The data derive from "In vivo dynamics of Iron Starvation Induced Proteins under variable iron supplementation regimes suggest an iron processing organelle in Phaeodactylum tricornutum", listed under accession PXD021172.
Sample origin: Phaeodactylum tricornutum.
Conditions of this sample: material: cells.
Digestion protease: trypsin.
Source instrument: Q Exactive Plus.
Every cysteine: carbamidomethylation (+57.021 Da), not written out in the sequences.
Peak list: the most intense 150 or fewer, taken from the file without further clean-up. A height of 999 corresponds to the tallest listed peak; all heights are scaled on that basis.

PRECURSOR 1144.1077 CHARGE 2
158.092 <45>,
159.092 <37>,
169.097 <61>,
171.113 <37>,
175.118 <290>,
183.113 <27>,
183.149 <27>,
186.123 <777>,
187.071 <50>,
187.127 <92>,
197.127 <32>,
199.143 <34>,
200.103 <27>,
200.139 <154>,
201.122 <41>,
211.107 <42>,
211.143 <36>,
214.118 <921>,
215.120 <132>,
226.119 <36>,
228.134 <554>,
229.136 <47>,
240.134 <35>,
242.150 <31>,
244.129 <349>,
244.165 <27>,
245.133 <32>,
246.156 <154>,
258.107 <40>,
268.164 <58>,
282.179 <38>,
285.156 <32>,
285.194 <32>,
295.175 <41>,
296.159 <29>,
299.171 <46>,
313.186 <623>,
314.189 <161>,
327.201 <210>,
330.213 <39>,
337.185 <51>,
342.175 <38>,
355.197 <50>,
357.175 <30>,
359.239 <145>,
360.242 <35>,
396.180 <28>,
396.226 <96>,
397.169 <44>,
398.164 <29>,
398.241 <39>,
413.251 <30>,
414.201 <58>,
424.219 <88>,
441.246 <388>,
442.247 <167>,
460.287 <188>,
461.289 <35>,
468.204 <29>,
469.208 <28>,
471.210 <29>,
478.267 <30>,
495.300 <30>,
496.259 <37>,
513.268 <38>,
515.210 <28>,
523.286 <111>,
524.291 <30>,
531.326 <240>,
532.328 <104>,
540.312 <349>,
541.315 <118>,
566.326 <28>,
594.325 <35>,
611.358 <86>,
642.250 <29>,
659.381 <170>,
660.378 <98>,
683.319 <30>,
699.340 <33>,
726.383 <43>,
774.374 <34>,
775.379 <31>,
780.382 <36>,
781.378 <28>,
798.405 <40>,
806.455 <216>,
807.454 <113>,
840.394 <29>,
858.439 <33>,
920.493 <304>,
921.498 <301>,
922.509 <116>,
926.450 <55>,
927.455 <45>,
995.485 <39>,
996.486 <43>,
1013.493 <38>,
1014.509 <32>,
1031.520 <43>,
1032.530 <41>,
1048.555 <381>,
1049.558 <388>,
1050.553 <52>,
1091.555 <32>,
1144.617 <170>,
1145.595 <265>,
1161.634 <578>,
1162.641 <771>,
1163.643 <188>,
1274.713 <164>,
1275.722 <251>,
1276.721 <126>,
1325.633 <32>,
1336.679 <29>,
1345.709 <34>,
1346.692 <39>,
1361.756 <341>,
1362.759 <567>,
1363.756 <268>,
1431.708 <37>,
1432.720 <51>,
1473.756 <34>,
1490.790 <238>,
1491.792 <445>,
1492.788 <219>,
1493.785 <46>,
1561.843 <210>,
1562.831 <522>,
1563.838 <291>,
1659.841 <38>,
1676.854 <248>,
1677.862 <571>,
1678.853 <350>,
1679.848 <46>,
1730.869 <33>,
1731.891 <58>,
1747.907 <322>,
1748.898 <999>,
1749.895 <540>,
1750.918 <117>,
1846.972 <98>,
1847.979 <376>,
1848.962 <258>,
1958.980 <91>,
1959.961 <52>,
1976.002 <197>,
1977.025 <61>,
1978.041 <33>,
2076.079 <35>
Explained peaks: 158.09 is y1-NH3 | 171.11 is VA internal | 175.12 is y1 | 183.11 is SI-H2O internal | 186.12 is a2 | 187.07 is AD internal | 187.13 is a2 isotope | 199.14 is VV internal | 200.10 is QA internal | 200.14 is VQ-CO internal | 201.12 is SI internal | 214.12 is b2 | 215.12 is b2 isotope | 228.13 is VQ internal | 229.14 is VQ internal isotope | 242.15 is LQ internal | 246.16 is y2 | 258.11 is ADA internal | 285.19 is a3 | 295.18 is b3-H2O | 296.16 is b3-NH3 | 299.17 is QVA internal | 313.19 is b3 | 314.19 is b3 isotope | 327.20 is VVQ internal | 357.18 is VADA internal | 359.24 is y3 | 360.24 is y3 isotope | 398.24 is VQVA internal | 413.25 is a4 | 414.20 is QVAD internal | 424.22 is b4-NH3 | 441.25 is b4 | 442.25 is b4 isotope | 460.29 is y4 | 461.29 is y4 isotope | 523.29 is b5-NH3 | 524.29 is b5-NH3 isotope | 531.33 is y5 | 532.33 is y5 isotope | 540.31 is b5 | 541.32 is b5 isotope | 594.33 is b6-NH3 | 611.36 is b6 | 659.38 is y6 | 660.38 is y6 isotope | 726.38 is b7 | 780.38 is b8-NH3 | 806.46 is y7 | 807.45 is y7 isotope | 920.49 is y8 | 921.50 is y8 isotope | 922.51 is y8 2nd isotope | 926.45 is b9 | 927.46 is b9 isotope | 995.49 is b10-H2O | 996.49 is b10-H2O isotope | 1013.49 is b10 | 1031.52 is y9-NH3 | 1032.53 is y9-NH3 isotope | 1048.56 is y9 | 1049.56 is y9 isotope | 1050.55 is y9 2nd isotope | 1161.63 is y10 | 1162.64 is y10 isotope | 1163.64 is y10 2nd isotope | 1274.71 is y11 | 1275.72 is y11 isotope | 1276.72 is y11 2nd isotope | 1361.76 is y12 | 1362.76 is y12 isotope | 1363.76 is y12 2nd isotope | 1473.76 is y13-NH3 | 1490.79 is y13 | 1561.84 is y14 | 1659.84 is y15-NH3 | 1676.85 is y15 | 1730.87 is y16-NH3 | 1747.91 is y16 | 1846.97 is y17
Shortlist:
1) NVVQVADAESILQNFQATLAR [very high]
PTMs: none | Monoisotopic mass: 2286.1968 Da | Bond coverage: 19 of 20 | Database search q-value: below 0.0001 | Organism: Phaeodactylum tricornutum | Precursor neutral mass: 2286.201 Da | Order not fixed by the main ion series: N1-V2